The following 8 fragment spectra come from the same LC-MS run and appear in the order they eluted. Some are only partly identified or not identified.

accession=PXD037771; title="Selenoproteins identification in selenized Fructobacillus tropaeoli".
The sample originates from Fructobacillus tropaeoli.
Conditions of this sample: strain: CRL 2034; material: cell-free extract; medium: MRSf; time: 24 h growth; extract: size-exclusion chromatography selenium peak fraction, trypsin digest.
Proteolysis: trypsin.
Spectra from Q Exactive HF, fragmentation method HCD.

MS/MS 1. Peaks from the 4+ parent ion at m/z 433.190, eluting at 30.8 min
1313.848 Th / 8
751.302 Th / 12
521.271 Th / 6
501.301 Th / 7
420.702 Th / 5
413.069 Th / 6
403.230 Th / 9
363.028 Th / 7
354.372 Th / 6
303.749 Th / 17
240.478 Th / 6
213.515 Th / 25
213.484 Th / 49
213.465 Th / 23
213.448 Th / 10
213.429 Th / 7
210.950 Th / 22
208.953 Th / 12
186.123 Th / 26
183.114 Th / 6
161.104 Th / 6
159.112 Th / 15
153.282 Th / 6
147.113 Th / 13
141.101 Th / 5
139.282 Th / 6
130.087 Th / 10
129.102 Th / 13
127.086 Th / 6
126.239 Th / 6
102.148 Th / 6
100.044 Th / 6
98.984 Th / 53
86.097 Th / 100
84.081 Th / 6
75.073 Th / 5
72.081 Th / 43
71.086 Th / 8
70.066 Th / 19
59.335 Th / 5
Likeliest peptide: no confident match

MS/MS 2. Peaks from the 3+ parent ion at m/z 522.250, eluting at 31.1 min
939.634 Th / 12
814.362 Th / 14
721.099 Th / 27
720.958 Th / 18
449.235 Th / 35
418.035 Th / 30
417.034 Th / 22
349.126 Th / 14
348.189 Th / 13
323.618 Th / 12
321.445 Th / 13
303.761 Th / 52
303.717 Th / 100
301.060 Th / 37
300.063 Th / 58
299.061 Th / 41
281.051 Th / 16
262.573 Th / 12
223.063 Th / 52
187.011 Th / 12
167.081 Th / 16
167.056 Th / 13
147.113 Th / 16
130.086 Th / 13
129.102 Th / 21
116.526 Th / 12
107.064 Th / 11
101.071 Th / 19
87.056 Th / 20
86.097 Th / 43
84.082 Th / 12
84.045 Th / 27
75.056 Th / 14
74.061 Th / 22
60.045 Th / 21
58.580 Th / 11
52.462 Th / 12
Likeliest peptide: none found

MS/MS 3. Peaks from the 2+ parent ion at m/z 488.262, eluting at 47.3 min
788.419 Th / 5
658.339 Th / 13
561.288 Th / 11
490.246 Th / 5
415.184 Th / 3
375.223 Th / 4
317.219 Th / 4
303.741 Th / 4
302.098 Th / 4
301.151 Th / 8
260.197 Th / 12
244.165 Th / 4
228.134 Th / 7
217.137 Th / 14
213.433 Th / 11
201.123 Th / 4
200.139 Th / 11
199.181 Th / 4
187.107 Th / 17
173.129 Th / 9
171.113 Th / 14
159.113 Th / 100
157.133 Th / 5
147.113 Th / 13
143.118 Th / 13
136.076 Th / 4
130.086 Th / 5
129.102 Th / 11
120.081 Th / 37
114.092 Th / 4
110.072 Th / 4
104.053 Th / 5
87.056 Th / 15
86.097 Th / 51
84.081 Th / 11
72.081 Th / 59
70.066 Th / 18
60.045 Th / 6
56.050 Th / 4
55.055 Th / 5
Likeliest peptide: VAFPEDGIK
Posterior probability: 95%
Peak assignments: 70.07 (immonium P), 72.08 (immonium V), 84.08 (immonium K-NH3), 86.10 (immonium L/I), 120.08 (immonium F), 129.10 (y1-H2O), 130.09 (y1-NH3), 143.12 (a2), 147.11 (y1), 171.11 (b2), 260.20 (y2), 302.10 (EDG internal), 317.22 (y3), 415.18 (EDGI internal), 561.29 (y5), 658.34 (y6)

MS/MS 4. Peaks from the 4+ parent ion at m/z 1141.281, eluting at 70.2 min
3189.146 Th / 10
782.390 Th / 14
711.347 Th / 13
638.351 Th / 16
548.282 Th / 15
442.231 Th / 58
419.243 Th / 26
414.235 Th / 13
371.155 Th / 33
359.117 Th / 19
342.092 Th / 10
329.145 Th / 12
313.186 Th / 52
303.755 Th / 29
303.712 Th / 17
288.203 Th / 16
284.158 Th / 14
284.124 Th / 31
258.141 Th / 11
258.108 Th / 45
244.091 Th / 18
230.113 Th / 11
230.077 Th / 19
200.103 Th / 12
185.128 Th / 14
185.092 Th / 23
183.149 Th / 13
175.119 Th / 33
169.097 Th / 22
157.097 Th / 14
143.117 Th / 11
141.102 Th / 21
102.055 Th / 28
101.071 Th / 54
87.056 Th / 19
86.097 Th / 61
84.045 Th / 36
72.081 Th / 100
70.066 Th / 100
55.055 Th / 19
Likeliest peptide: none found

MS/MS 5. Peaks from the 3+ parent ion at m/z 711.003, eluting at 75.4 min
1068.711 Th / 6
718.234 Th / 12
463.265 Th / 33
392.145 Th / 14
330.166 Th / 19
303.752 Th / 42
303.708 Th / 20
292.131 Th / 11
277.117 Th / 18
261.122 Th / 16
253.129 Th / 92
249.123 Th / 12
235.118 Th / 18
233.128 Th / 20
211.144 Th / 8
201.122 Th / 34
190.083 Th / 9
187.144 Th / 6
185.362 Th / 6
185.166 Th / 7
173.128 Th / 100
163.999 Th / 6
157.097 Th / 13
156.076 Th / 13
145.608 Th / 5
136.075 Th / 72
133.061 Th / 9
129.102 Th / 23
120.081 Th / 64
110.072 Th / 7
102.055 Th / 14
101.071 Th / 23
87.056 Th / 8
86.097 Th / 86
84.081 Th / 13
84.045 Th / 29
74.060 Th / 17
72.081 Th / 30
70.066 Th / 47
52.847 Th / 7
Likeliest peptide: no peptide assigned

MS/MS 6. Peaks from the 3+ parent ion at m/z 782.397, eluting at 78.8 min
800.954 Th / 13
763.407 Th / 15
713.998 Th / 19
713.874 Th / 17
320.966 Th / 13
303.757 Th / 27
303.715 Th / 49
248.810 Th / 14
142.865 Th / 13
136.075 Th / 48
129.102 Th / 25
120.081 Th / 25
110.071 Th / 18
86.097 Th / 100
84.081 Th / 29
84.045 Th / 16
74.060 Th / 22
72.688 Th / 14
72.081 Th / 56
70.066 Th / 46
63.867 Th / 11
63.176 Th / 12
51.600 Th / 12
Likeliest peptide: not identified

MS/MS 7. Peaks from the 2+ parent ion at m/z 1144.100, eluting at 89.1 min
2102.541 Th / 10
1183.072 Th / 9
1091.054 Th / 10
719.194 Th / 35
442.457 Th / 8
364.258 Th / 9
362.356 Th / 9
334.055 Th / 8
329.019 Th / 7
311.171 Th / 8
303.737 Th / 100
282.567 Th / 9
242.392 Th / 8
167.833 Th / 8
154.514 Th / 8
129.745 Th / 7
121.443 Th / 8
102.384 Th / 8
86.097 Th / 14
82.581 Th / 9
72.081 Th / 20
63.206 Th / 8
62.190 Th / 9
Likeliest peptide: unknown

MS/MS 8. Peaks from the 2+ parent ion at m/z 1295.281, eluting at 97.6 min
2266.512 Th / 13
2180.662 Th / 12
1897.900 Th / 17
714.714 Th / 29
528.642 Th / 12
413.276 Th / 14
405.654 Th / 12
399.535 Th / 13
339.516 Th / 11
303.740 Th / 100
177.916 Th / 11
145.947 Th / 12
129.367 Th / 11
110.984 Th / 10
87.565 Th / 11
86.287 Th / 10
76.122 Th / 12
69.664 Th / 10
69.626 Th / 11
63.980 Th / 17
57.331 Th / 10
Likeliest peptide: unknown